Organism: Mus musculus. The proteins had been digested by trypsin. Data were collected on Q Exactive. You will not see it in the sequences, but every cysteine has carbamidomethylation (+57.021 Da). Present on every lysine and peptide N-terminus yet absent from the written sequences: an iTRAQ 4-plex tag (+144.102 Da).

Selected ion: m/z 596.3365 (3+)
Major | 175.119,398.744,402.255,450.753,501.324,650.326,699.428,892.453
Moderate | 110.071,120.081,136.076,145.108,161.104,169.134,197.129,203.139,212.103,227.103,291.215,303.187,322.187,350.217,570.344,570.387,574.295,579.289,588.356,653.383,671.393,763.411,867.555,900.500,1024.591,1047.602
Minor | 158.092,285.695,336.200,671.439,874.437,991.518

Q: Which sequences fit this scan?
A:
* RVVAEPVELAQEFR (0.99)

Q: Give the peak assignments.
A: 120.081 -> Imm-F; 145.108 -> cleaved tag; 158.092 -> y1-NH3; 169.134 -> int(PV-CO); 175.119 -> y1; 197.129 -> int(PV); 227.103 -> int(EP); 285.695 -> b4²⁺; 322.187 -> y2; 350.217 -> b5²⁺; 398.744 -> b6²⁺; 570.387 -> b4; 579.289 -> y4; 650.326 -> y5; 699.428 -> b5; 763.411 -> y6; 874.437 -> y7-H2O; 892.453 -> y7; 991.518 -> y8; 1024.591 -> b8

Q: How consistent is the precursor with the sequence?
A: Calc. m/z 596.3359, error +1.0 ppm.